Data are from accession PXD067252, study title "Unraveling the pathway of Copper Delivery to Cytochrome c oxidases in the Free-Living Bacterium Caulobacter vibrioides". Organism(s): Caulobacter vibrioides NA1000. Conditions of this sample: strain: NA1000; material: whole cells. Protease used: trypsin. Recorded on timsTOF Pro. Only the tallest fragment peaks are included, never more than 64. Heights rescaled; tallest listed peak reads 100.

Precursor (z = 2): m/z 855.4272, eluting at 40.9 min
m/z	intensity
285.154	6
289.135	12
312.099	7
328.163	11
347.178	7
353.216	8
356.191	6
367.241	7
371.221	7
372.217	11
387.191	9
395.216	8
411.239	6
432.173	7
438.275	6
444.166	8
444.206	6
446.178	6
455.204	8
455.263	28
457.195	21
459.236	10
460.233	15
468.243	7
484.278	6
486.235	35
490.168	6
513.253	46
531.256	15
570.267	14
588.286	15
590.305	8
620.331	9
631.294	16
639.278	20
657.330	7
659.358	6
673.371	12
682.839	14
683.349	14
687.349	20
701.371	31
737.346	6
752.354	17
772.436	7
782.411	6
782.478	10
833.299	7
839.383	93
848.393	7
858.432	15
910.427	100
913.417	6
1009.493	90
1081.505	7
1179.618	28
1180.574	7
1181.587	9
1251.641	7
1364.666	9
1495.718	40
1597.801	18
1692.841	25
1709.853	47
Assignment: LTMGGAGLVASIDDYAR (secure)
Error: -3.3 ppm
Share of listed intensity explained: 58%
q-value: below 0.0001
Measured neutral mass: 1708.840 Da
Residues whose order the peaks leave open: L1-T2, G4-A6, D13-R17
Interpreted peaks:
285.154	6	unassigned
289.135	12	unassigned
312.099	7	unassigned
328.163	11	b3-H2O
347.178	7	unassigned
353.216	8	unassigned
356.191	6	unassigned
367.241	7	unassigned
371.221	7	unassigned
372.217	11	unassigned
387.191	9	unassigned
395.216	8	unassigned
411.239	6	unassigned
432.173	7	unassigned
438.275	6	unassigned
444.166	8	unassigned
444.206	6	unassigned
446.178	6	unassigned
455.204	8	unassigned
455.263	28	unassigned
457.195	21	unassigned
459.236	10	unassigned
460.233	15	unassigned
468.243	7	unassigned
484.278	6	unassigned
486.235	35	unassigned
490.168	6	unassigned
513.253	46	b6-H2O
531.256	15	b6
570.267	14	b7-H2O
588.286	15	b7
590.305	8	y11 2+
620.331	9	unassigned
631.294	16	unassigned
639.278	20	y5
657.330	7	unassigned
659.358	6	unassigned
673.371	12	a8
682.839	14	y14 2+
683.349	14	b8-H2O
687.349	20	unassigned
701.371	31	b8
737.346	6	unassigned
752.354	17	y6
772.436	7	unassigned
782.411	6	b9-H2O
782.478	10	unassigned
833.299	7	unassigned
839.383	93	y7
848.393	7	unassigned
858.432	15	unassigned
910.427	100	y8
913.417	6	unassigned
1009.493	90	y9
1081.505	7	unassigned
1179.618	28	y11
1180.574	7	unassigned
1181.587	9	unassigned
1251.641	7	unassigned
1364.666	9	y14
1495.718	40	y15
1597.801	18	unassigned
1692.841	25	unassigned
1709.853	47	precursor